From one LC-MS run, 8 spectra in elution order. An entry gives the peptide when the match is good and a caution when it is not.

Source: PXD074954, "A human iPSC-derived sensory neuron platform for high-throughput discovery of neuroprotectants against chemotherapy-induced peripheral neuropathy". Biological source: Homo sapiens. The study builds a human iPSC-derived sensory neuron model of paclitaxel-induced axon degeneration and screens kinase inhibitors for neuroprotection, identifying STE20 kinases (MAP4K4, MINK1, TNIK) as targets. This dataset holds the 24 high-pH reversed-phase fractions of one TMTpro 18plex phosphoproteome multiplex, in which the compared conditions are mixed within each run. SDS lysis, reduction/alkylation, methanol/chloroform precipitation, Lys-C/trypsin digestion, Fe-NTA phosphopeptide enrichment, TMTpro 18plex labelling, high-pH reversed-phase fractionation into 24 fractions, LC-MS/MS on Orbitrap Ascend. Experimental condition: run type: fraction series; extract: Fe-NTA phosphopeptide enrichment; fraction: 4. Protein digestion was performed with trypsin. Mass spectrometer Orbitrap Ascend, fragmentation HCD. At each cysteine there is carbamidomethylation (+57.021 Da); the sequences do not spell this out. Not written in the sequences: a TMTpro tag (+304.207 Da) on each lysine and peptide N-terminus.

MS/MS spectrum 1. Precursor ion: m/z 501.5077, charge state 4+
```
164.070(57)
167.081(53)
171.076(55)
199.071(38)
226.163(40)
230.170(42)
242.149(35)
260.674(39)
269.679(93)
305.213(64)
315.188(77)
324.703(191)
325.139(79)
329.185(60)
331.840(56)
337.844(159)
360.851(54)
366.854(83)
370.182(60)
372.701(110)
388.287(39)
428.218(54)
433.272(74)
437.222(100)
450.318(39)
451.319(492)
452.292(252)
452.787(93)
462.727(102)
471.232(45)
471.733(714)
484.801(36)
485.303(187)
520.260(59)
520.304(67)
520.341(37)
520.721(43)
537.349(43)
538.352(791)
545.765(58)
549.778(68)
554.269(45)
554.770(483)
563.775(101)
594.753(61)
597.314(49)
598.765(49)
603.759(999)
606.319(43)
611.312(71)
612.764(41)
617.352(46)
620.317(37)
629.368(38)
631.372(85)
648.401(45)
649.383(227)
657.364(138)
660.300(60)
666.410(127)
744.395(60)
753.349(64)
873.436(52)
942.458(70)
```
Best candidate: QSHSES(+79.97)PSLQSK
Estimated probability: 99%
Also possible: n/a
Modifications: phosphorylation on S6 | Chemical formula: C69[13C]14H138N19[15N]4O31P | Matched intensity: 65% | Taxon: Homo sapiens
Fragment matches: y(1)²⁺ = 226.163, int(LQ) = 242.149, y(2)-H2O²⁺ = 260.674, y(2)²⁺ = 269.679, intact tag = 305.213, y(3)-H2O²⁺ = 324.703, b(3)²⁺ = 329.185, b(4)²⁺ = 372.701, b(5)-H2O²⁺ = 428.218, b(1) = 433.272, b(5)²⁺ = 437.222, y(1) = 451.319, b(6)-H3PO4²⁺ = 471.733, b(7)-H3PO4²⁺ = 520.260, b(2) = 520.304, y(2)-H2O = 520.341, b(6)²⁺ = 520.721, y(2) = 538.352, b(8)-H3PO4²⁺ = 563.775, b(8)-H2O²⁺ = 603.759, b(8)²⁺ = 612.764, b(9)-H3PO4²⁺ = 620.317, a(3) = 629.368, y(3)-H2O = 648.401, y(3)-NH3 = 649.383, b(3) = 657.364, b(9)-H2O²⁺ = 660.300, y(3) = 666.410, b(4) = 744.395, b(5) = 873.436, b(6)-H3PO4 = 942.458

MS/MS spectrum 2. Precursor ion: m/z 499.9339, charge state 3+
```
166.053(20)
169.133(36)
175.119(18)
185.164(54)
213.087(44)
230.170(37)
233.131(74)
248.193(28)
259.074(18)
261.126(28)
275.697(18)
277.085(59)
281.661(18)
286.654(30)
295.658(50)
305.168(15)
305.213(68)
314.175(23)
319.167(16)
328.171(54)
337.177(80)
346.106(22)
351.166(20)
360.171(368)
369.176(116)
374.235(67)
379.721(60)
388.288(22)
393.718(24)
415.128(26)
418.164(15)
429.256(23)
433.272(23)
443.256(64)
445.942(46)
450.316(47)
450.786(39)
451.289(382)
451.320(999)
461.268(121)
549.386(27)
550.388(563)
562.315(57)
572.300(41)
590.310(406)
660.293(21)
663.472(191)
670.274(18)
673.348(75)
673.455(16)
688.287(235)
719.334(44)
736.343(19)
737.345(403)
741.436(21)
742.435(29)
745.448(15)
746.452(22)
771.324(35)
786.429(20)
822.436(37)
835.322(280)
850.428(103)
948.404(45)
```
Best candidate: S(+79.97)SEM(+15.99)LVK
Estimated probability: 70%
Also possible: SS(+79.97)EM(+15.99)LVK [30%]
Taxon: Homo sapiens
Fragment matches under the best match: int(M(+15.99)L-CO) = 233.131, int(EM(+15.99)-H2O) = 259.074, int(M(+15.99)L) = 261.126, y(2)²⁺ = 275.697, int(EM(+15.99)) = 277.085, intact tag = 305.213, y(1) = 451.320, b(2)-H3PO4 = 461.268, y(2) = 550.388, b(3)-H3PO4 = 590.310, a(3) = 660.293, y(3) = 663.472, b(3)-H2O = 670.274, b(3) = 688.287, b(4)-H3PO4 = 737.345, b(4)-CH4SO = 771.324, b(4) = 835.322, b(5)-H3PO4 = 850.428, b(5) = 948.404

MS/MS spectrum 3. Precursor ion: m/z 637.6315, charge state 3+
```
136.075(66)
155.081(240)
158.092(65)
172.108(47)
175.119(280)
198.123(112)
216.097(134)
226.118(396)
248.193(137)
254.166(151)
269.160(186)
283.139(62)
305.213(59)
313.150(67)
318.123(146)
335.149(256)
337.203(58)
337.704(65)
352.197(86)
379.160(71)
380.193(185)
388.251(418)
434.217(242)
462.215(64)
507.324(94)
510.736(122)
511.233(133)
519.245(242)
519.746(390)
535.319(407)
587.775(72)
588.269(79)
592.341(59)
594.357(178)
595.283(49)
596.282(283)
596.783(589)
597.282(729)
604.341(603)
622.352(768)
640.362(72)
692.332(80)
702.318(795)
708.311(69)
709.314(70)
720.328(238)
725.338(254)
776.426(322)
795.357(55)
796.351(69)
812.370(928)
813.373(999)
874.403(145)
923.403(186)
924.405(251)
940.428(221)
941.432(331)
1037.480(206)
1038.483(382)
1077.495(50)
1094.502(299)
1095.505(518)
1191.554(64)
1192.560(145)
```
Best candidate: T(+79.97)FSPGPQSQYVCR
Estimated probability: 98%
Also possible: n/a
Modifications: phosphorylation on T1 | Chemical formula: C74[13C]7H125N20[15N]2O27PS | Matched intensity: 59% | Taxon: Homo sapiens
Fragment matches: immonium Y = 136.075, int(PG) = 155.081, y(1)-NH3 = 158.092, y(1) = 175.119, int(PQ-CO) = 198.123, int(QS) = 216.097, int(PQ) = 226.118, int(GPQ) = 283.139, intact tag = 305.213, int(PQS) = 313.150, y(2)-NH3 = 318.123, y(2) = 335.149, int(SQY) = 379.160, int(PGPQ) = 380.193, y(3) = 434.217, y(8)-NH3²⁺ = 510.736, y(8)-NH3²⁺ iso1 = 511.233, y(8)²⁺ = 519.245, b(2)-H3PO4 = 535.319, int(PGPQSQ) = 595.283, y(10)²⁺ = 596.282, y(4) = 597.282, b(3)-H3PO4 = 622.352, a(3) = 692.332, b(3)-H2O = 702.318, y(5)-NH3 = 708.311, b(3) = 720.328, y(5) = 725.338, b(5)-H3PO4 = 776.426, y(6) = 812.370, b(5) = 874.403, y(7)-NH3 = 923.403, y(7) = 940.428, y(8) = 1037.480, y(9) = 1094.502, y(10) = 1191.554

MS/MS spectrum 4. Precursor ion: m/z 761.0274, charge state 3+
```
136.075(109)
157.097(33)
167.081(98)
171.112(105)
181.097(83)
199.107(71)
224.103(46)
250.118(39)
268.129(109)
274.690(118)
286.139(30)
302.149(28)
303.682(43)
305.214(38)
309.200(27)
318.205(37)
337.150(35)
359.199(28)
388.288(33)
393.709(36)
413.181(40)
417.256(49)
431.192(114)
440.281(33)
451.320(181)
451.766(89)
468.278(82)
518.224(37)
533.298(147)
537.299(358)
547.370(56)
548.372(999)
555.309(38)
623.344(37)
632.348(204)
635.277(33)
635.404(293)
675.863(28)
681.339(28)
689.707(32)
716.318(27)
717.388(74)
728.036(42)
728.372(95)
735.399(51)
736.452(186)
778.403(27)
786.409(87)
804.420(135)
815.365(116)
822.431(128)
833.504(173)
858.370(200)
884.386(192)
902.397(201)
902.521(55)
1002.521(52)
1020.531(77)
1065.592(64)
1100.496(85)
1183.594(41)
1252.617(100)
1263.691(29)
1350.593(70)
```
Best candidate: YS(+79.97)PTSPTYS(+79.97)PTSPK
Estimated probability: 99%
Also possible: n/a
Modifications: phosphorylation on S2 and phosphorylation on S9 | Chemical formula: C84[13C]14H153N17[15N]4O36P2 | Matched intensity: 73% | Taxon: Homo sapiens
Fragment matches: immonium Y = 136.075, int(PT-CO) = 171.112, int(PT-H2O) = 181.097, int(PT) = 199.107, int(PTS-H2O) = 268.129, y(2)²⁺ = 274.690, int(PTS) = 286.139, intact tag = 305.214, y(3)-H2O²⁺ = 309.200, y(3)²⁺ = 318.205, y(5)²⁺ = 417.256, a(1) = 440.281, y(1) = 451.320, y(6)-H3PO4²⁺ = 451.766, b(1) = 468.278, y(7)-H3PO4²⁺ = 533.298, b(2)-H3PO4 = 537.299, y(2) = 548.372, y(9)-H3PO4²⁺ = 632.348, b(2) = 635.277, y(3) = 635.404, y(10)-H3PO4²⁺ = 675.863, y(9)²⁺ = 681.339, precursor-H3PO4³⁺ = 728.372, b(4)-H3PO4 = 735.399, y(4) = 736.452, b(4)-H2O = 815.365, b(5)-H3PO4 = 822.431, y(5) = 833.504, b(5)-H2O = 902.397, y(6)-H3PO4 = 902.521, b(7)-H3PO4 = 1020.531, y(7)-H3PO4 = 1065.592, b(7)-H2O = 1100.496, b(8)-H3PO4 = 1183.594, y(9)-H3PO4 = 1263.691, b(9)-H3PO4 = 1350.593

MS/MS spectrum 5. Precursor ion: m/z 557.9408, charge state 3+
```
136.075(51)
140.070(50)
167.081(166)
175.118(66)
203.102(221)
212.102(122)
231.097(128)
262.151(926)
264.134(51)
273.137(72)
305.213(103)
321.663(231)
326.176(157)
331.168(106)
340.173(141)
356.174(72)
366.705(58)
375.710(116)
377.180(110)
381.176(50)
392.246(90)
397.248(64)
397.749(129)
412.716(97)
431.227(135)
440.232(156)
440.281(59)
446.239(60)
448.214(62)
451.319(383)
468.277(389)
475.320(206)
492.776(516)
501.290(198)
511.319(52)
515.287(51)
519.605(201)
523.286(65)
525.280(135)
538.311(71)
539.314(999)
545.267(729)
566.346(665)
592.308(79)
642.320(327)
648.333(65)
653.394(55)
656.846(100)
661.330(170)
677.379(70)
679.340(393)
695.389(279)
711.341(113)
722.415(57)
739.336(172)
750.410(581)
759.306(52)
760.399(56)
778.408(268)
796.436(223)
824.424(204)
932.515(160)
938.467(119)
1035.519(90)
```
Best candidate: SMS(+79.97)SVTEDK
Estimated probability: 80%
Also possible: SMSS(+79.97)VTEDK [20%]
Taxon: Homo sapiens
Fragment matches under the best match: intact tag = 305.213, b(1) = 392.246, y(1) = 451.319, b(2) = 523.286, precursor-H3PO4³⁺ = 525.280, y(2) = 566.346, b(3)-H3PO4 = 592.308, y(3)-H2O = 677.379, b(4)-H3PO4 = 679.340, y(3) = 695.389, b(4)-H2O = 759.306, b(5)-H3PO4 = 778.408, y(4) = 796.436

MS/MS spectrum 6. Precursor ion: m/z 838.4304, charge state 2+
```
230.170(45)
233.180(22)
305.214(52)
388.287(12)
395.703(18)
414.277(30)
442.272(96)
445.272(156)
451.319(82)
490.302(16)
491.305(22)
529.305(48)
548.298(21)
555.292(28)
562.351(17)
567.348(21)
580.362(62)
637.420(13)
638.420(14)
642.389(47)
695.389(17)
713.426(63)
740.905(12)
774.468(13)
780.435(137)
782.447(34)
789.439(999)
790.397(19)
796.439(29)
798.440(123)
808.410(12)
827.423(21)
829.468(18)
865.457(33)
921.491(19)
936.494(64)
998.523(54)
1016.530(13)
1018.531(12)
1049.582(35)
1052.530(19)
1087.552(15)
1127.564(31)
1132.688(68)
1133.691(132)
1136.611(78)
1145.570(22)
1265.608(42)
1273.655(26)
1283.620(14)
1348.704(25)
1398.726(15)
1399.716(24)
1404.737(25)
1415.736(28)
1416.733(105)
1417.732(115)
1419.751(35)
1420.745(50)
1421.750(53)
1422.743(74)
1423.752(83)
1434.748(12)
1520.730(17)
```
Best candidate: HSLAS(+79.97)TDEK
Estimated probability: 95%
Also possible: n/a
Modifications: phosphorylation on S5 | Chemical formula: C56[13C]14H117N14[15N]4O26P | Matched intensity: 51% | Taxon: Homo sapiens
Fragment matches: intact tag = 305.214, a(1) = 414.277, b(1) = 442.272, y(1) = 451.319, b(2) = 529.305, y(2)-H2O = 562.351, y(2) = 580.362, b(3) = 642.389, y(3) = 695.389, b(4) = 713.426, b(5)-H3PO4 = 782.447, precursor-H3PO4²⁺ = 789.439, y(4) = 796.439, y(5)-H3PO4 = 865.457, y(6)-H3PO4 = 936.494, b(7)-H3PO4 = 998.523, y(7)-H3PO4 = 1049.582, b(8)-H3PO4 = 1127.564, y(8)-H3PO4 = 1136.611

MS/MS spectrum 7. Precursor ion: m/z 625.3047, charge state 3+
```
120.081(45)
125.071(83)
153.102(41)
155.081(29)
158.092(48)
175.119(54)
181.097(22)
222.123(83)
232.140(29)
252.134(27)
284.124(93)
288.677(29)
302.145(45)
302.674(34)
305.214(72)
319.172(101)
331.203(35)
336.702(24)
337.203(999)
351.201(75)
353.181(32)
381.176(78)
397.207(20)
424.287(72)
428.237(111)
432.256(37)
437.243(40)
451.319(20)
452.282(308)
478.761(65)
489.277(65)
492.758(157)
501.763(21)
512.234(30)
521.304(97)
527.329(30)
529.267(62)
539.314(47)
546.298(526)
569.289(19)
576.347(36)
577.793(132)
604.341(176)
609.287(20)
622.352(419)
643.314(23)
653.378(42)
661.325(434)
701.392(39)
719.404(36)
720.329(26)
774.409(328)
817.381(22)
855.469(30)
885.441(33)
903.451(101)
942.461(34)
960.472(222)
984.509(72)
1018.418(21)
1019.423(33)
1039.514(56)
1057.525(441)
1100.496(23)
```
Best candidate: FST(+79.97)PPGELDGGISGR
Estimated probability: 95%
Also possible: n/a
Modifications: phosphorylation on T3 | Chemical formula: C72[13C]7H126N19[15N]2O29P | Matched intensity: 64% | Taxon: Homo sapiens
Fragment matches: immonium F = 120.081, int(PG) = 155.081, y(1)-NH3 = 158.092, y(1) = 175.119, y(2) = 232.140, int(PPG) = 252.134, int(PGE) = 284.124, y(3)-NH3 = 302.145, intact tag = 305.214, y(3) = 319.172, int(PPGE) = 381.176, int(PGEL) = 397.207, a(1) = 424.287, y(4) = 432.256, b(1) = 452.282, y(5) = 489.277, int(PGELD) = 512.234, b(2)-H2O = 521.304, y(11)²⁺ = 529.267, b(2) = 539.314, y(6) = 546.298, y(12)²⁺ = 577.793, int(PPGELD) = 609.287, b(3)-H3PO4 = 622.352, y(7)-H2O = 643.314, y(7) = 661.325, b(4)-H3PO4 = 719.404, b(3) = 720.329, y(8) = 774.409, b(4) = 817.381, y(9)-H2O = 885.441, y(9) = 903.451, y(10)-H2O = 942.461, y(10) = 960.472, y(11)-H2O = 1039.514, y(11) = 1057.525, b(7) = 1100.496

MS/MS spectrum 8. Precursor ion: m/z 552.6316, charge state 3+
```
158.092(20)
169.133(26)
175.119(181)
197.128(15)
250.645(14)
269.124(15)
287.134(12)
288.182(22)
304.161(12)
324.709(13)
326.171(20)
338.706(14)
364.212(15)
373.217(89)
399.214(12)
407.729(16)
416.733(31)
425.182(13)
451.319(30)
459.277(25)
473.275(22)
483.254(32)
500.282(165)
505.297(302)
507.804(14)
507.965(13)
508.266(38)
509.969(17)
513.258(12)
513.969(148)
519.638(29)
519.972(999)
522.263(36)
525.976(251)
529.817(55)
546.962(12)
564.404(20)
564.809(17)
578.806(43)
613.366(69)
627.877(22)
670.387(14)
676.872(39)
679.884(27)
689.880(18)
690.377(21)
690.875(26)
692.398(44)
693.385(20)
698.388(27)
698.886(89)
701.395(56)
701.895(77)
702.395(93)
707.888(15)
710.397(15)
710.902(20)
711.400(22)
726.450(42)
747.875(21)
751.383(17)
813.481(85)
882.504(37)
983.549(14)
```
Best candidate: NRTS(+79.97)SIIPVER
Estimated probability: 95%
Also possible: n/a
Modifications: phosphorylation on S4 | Chemical formula: C61[13C]7H120N19[15N]2O24P | Matched intensity: 58% | Taxon: Homo sapiens
Fragment matches: y(1)-NH3 = 158.092, int(PV-CO) = 169.133, y(1) = 175.119, int(PV) = 197.128, y(4)²⁺ = 250.645, y(2)-NH3 = 287.134, b(2)²⁺ = 288.182, y(2) = 304.161, int(PVE) = 326.171, b(3)²⁺ = 338.706, b(4)-H3PO4²⁺ = 373.217, b(5)-H3PO4²⁺ = 416.733, b(6)-H3PO4²⁺ = 473.275, y(4)-NH3 = 483.254, y(4) = 500.282, b(6)-H2O²⁺ = 513.258, precursor-H3PO4³⁺ = 519.972, b(6)²⁺ = 522.263, b(7)-H3PO4²⁺ = 529.817, b(7)²⁺ = 578.806, y(5) = 613.366, b(9)-H3PO4²⁺ = 627.877, b(9)²⁺ = 676.872, b(10)-H3PO4²⁺ = 692.398, y(6) = 726.450, y(7) = 813.481, y(8)-H3PO4 = 882.504, y(9)-H3PO4 = 983.549